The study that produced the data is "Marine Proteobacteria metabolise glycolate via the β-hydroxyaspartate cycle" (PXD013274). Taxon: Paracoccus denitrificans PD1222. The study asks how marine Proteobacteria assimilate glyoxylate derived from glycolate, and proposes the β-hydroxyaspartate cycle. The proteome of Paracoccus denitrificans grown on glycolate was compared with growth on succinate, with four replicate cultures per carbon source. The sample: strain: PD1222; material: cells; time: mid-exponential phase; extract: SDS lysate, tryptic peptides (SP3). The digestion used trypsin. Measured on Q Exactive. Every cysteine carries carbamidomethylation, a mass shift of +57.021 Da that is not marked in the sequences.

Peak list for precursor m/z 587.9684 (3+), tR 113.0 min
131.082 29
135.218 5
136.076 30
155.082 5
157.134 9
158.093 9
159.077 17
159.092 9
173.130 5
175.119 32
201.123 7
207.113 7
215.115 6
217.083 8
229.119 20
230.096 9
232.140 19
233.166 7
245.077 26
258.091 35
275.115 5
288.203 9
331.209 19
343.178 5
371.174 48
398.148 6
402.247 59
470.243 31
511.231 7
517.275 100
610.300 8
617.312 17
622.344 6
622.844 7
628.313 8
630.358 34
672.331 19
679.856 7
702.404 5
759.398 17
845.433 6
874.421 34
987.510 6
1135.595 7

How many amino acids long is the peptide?
Residues: 16.

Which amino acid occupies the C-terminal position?
R = arginine.

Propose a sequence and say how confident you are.
1. SAPCIVFIDEIDAVGR	99%

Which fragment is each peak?
a2 131.082, y1-NH3 158.093, b2 159.077, y1 175.119, internal ID-CO 201.123, y2-NH3 215.115, internal DE-CO 217.083, internal ID 229.119, internal PC-CO 230.096, y2 232.140, internal DE 245.077, internal PC 258.091, y3 331.209, internal PCI 371.174, b4-H2O 398.148, y4 402.247, internal PCIV 470.243, b5-H2O 511.231, y5 517.275, b6-H2O 610.300, internal PCIVF 617.312, b6 628.313, y6 630.358, y7 759.398, y8 874.421, y9 987.510

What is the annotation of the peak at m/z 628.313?
The ion b6 accounts for m/z 628.313: the first 6 residues (SAPCIV), charge 1+.

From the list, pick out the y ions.
y1, y2, y3, y4, y5, y6, y7, y8 and y9.

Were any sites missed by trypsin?
The peptide contains none.

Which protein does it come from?
ATP-dependent zinc metalloprotease FtsH (ftsH, A1AZV8), residues 245 to 260.